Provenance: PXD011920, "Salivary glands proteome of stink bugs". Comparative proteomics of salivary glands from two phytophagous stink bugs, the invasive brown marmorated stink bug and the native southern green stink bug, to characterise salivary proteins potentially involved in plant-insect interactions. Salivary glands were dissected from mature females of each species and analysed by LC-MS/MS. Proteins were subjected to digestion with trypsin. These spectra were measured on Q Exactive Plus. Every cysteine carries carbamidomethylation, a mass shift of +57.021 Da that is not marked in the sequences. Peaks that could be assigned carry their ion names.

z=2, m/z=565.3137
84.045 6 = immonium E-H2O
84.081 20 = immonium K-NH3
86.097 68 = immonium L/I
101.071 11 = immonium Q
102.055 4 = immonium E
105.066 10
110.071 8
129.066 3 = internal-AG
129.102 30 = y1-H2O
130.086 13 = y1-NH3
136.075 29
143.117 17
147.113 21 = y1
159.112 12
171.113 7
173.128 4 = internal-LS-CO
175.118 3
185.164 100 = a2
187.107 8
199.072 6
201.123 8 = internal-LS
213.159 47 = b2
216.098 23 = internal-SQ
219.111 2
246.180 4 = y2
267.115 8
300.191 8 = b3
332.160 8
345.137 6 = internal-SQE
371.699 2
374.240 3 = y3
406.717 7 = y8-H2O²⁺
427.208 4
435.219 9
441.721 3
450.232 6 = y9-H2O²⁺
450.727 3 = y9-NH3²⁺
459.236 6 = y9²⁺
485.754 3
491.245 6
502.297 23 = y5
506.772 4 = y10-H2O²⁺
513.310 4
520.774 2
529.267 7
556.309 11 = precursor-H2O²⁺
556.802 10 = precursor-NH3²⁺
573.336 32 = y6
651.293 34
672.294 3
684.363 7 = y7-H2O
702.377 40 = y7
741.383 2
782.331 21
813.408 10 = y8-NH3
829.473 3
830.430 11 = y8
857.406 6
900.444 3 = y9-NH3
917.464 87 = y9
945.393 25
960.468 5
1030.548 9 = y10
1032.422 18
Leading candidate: VLSQEAGAQVK (0.99)
Modifications: none
Intensity explained: 70%
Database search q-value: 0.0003
Residues the ladder does not order: G7-A8